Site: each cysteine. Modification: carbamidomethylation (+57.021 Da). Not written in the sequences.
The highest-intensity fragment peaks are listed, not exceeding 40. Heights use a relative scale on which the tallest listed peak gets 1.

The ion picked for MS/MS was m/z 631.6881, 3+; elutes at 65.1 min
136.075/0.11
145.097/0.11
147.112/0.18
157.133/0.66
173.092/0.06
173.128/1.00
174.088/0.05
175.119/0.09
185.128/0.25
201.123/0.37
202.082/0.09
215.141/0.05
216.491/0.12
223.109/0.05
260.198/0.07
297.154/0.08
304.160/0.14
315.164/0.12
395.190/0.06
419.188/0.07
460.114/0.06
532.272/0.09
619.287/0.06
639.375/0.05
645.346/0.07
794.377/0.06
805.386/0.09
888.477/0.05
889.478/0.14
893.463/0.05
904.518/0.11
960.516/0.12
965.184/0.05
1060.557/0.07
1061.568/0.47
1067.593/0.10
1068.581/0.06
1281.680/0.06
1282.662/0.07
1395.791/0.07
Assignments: -
Shortlist: no confident match

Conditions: Origin (species): Homo sapiens. Proteins were cut into peptides with trypsin. The instrument in this experiment was Q Exactive HF.